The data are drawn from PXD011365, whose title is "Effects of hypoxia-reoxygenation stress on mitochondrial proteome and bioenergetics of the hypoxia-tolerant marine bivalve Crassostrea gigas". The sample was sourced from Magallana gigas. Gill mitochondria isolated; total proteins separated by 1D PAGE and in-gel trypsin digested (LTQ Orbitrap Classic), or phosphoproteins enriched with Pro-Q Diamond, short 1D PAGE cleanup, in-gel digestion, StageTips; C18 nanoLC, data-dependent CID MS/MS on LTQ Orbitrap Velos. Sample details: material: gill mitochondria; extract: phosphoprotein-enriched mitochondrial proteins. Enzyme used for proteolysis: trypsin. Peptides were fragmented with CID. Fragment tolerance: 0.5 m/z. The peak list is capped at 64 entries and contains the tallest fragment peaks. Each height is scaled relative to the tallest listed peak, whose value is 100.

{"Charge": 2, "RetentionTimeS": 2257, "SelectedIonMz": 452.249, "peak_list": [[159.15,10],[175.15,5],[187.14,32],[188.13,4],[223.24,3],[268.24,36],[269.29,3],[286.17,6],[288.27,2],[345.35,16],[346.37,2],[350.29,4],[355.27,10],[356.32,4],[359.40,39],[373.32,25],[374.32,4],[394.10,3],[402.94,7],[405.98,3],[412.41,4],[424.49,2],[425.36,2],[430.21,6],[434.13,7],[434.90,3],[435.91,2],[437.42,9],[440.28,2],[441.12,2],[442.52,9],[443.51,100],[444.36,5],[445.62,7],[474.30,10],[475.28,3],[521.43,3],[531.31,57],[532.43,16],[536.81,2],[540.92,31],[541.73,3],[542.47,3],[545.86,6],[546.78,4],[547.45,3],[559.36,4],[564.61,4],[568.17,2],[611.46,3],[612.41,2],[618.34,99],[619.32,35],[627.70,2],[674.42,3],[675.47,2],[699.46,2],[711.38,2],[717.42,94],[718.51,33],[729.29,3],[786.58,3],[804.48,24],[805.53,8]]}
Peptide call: VSVSGEGLR
Estimated probability: 0.99
Mods: none; Share of listed intensity explained: 81%; Backbone bonds with an ion: 8 of 8; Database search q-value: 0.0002; Measured neutral mass: 902.483 Da
Peak identities:
159.15  a2+
175.15  y1+
187.14  b2+
268.24  b3-H2O+
286.17  b3+
288.27  y2+
345.35  y3+
355.27  b4-H2O+
356.32  b4-H2O+ iso1
359.40  y7++
373.32  b4+
374.32  b4+ iso1
430.21  b5+
443.51  precursor-H2O++
474.30  y4+
475.28  y4+ iso1
531.31  y5+
532.43  y5+ iso1
559.36  b6+
618.34  y6+
619.32  y6+ iso1
699.46  y7-H2O+
711.38  b8-H2O+
717.42  y7+
718.51  y7+ iso1
804.48  y8+
805.53  y8+ iso1